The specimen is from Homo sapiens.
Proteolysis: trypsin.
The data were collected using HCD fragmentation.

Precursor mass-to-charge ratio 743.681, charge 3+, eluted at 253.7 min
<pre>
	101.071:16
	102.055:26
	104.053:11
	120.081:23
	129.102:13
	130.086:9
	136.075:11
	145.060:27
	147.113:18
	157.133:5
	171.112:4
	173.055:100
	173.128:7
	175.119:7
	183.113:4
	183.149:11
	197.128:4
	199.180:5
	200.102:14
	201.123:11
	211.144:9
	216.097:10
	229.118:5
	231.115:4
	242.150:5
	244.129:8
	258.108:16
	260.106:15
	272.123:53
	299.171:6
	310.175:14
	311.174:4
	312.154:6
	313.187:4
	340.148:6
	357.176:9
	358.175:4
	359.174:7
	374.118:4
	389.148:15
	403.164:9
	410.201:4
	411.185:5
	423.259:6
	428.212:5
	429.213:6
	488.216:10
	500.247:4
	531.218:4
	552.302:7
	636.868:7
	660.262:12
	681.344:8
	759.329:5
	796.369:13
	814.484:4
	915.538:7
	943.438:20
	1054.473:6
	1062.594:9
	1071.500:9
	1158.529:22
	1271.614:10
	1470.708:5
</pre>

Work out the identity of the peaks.
  147.11 y1 +K
  310.18 y2 +Y
  423.26 y3 +L
  552.30 y4 +E
  681.34 y5 +E
  796.37 y6 +D
  943.44 y7 +F
  1271.61 y10 +LSQ
  1470.71 y12 +AQ
  173.06 b1 +(carb)-E
  272.12 b2 +V
  403.16 b3 +M
  531.22 b4 +Q
  660.26 b5 +E
  759.33 b6 +V
  129.10 y1-H2O
  130.09 y1-NH3
  145.06 a1
  244.13 a2
  171.11 VA internal
  173.13 LS-CO internal
  183.11 LS-H2O internal
  200.10 AQ internal
  201.12 LS internal
  216.10 SQ internal
  229.12 EV internal
  231.12 VM internal
  242.15 QL internal
  258.11 QE internal
  260.11 MQ internal
  299.17 VAQ internal
  313.19 AQL internal
  357.18 QEV internal
  359.17 VMQ internal
  374.12 DEE internal
  389.15 MQE internal
  428.21 QEVA internal
  488.22 VMQE internal
  101.07 Q immonium
  102.06 E immonium
  104.05 M immonium
  120.08 F immonium
  136.08 Y immonium

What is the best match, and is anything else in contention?
1. (carb)-EVMQEVAQLSQFDEELYK 99%

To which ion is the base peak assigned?
m/z 173.055 is labelled b1, which refers to the first residue (E), charge 1+.

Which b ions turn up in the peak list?
b1, b2, b3, b4, b5 and b6.

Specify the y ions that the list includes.
y1, y2, y3, y4, y5, y6, y7, y10 and y12.